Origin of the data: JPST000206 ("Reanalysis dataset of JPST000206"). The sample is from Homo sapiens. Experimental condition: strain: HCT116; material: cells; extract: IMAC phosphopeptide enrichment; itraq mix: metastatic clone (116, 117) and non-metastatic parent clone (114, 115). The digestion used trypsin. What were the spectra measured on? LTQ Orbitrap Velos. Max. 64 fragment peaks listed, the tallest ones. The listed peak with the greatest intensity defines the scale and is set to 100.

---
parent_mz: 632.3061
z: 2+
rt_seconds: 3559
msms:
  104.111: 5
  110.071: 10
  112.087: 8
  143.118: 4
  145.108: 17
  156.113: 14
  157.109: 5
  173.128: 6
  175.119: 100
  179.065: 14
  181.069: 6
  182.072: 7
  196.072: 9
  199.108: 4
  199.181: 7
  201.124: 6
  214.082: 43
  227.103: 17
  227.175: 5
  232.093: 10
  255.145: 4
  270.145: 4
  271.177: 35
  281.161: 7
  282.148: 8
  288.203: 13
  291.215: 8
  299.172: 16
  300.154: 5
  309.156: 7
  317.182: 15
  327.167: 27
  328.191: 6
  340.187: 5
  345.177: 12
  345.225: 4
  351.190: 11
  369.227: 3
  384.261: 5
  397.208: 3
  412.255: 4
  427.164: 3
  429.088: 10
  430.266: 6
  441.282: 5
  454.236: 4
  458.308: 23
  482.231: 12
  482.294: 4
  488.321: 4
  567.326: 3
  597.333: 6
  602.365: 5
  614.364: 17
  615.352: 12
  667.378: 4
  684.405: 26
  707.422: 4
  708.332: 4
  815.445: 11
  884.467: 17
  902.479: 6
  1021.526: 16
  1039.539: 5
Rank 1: [iTRAQ4plex]-HS[Phospho]MPELGLR
P(correct): 99%
Modified residues: an iTRAQ 4-plex tag on the N-terminus and phosphorylation on S2 | Monoisotopic mass: 1262.5964 Da | Bond coverage: 6 of 8 | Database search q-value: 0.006 | From protein: Prickle planar cell polarity protein 3 (PRICKLE3, O43900) | Protein positions: 436-444 | Precursor neutral mass: 1262.598 Da | Order not shown by the fragments: H1-S2, P4-E5
Fragment matches: imm H (110.071), imm R-NH3 (112.087), cleaved tag (145.108), y1-H2O (157.109), y1 (175.119), y2-NH3 (271.177), internal ELG-H2O (282.148), y2 (288.203), internal ELG (300.154), internal PEL (340.187), y3 (345.225), b2-H3PO4 (351.190), internal PELG (397.208), y4-NH3 (441.282), y4 (458.308), b3-H3PO4 (482.231), y6-NH3 (667.378), y6 (684.405), b5-H3PO4 (708.332), y7 (815.445), y8-H3PO4 (884.467)